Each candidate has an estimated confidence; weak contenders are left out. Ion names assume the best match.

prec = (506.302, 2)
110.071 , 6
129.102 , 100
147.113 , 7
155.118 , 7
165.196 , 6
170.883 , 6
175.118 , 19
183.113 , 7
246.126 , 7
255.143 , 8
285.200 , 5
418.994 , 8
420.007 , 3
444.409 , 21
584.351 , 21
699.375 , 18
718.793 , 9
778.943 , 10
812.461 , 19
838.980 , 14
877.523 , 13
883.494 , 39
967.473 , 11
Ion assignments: y1 at 175.118; y5 at 584.351; y6 at 699.375; y7 at 812.461; y8 at 883.494; y2-NH3 at 255.143; b2-NH3 at 183.113
ID: KAIDVVNPR - near certain
PTMs: none; Calculated mass: 1010.5873 Da; Matched intensity: 36%; Bonds covered: 5 of 8; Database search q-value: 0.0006; Neutral mass: 1010.589 Da

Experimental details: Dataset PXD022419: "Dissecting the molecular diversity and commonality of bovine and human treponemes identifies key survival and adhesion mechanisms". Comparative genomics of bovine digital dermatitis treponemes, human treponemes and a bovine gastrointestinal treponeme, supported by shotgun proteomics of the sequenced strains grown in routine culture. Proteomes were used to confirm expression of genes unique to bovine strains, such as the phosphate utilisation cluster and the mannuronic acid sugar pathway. The sample: material: cell pellet. enzyme=trypsin. Mass spectrometer: Q Exactive.